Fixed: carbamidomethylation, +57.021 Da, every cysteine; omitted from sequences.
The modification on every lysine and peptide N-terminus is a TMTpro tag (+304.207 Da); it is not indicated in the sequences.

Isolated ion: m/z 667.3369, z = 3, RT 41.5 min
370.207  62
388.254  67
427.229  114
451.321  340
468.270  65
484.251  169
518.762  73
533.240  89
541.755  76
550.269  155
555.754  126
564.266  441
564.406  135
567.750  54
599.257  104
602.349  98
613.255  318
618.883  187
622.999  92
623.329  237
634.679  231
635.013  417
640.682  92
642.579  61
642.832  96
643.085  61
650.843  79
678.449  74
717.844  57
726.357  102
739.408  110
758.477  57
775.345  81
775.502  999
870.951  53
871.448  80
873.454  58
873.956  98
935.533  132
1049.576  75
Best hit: S(+79.97)VEHNNCPNLK (99%)
Mods: phosphorylation on S1; Formula: C69[13C]14H137N20[15N]4O28PS; Calculated monoisotopic mass: 1998.9844 Da; Intensity explained: 71%; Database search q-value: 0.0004; Protein: Uncharacterized protein (PF3D7_1016000, Q8IJN6); Protein positions: 230-240; Species: Plasmodium falciparum; Order not fixed by the main ion series: S1-E3, H4-N5
Ions assigned: 370.21 -> b4-98^2; 388.25 -> y4^2; 427.23 -> b5-98^2; 451.32 -> y1; 468.27 -> y5^2; 484.25 -> b6-98^2; 533.24 -> b6^2; 564.27 -> b7-98^2; 564.41 -> y2; 602.35 -> b3-98; 613.26 -> b7^2; 634.68 -> precursor-98^3; 635.01 -> precursor-98^3 isotope; 650.84 -> y8^2; 678.45 -> y3; 726.36 -> b10-98^2; 739.41 -> b4-98; 758.48 -> y4-17; 775.35 -> b10^2; 775.50 -> y4; 935.53 -> y5; 1049.58 -> y6

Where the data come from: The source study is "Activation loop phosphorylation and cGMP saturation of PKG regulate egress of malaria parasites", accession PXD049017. The sample was taken from Plasmodium falciparum 3D7. Sample conditions: strain: 3D7; material: schizonts; treatment: compound 2 for 2 h then washout for 15 min; extract: phosphopeptides (SMOAC TiO2 and Fe-NTA), high pH reversed-phase fraction; tmt mix: PKG-GFP control, pkg T695A and pkg T695E lines (rapamycin treated), 3 biological x 2 technical replicates; fraction: 4. Digestion protease: trypsin. Recorded with CID fragmentation (instrument: Orbitrap Eclipse).